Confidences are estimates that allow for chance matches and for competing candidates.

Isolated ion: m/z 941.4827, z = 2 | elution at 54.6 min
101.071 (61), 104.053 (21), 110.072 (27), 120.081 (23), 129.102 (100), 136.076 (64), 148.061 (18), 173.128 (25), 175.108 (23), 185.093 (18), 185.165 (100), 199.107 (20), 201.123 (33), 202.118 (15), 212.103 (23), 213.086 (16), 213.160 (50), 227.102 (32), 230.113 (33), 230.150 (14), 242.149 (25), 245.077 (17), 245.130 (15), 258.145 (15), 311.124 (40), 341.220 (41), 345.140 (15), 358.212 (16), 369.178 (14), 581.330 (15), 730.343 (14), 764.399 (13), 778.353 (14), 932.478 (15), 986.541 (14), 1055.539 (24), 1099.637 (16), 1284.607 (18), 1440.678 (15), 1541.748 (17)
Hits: {"VIQTGVDNPGHPFIMTVG": 0.90}
PTMs: none
Formula: C84H132N22O25S
Bonds covered: 7 of 17
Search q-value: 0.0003
Protein match: creatine kinase (C7ASM1)
Order not shown by the fragments: V1-I2, G5-V6, D7-N8, P9-H11, P12-T16, V17-G18
Annotation: a2 185.17, immonium Q 101.07, b2 213.16, b3 341.22, immonium H 110.07, y10 1055.54, immonium F 120.08, y2 175.11, immonium M 104.05, y12 1284.61, y15 1541.75, int PFI 358.21, b6-NH3 581.33, y3-H2O 258.15, precursor-H2O 2+ 932.48, y14 1440.68, y7 764.40

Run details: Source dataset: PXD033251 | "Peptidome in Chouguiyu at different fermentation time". The sample comes from Siniperca chuatsi. The sample: material: fermented fish (Chouguiyu); treatment: spontaneous fermentation; time: 8 days fermentation; extract: peptide extract (0.01 M HCl, ethanol deproteinised). Digestion: none; peptides measured without protease treatment. Tandem mass spectra were obtained on Q Exactive HF by means of HCD fragmentation.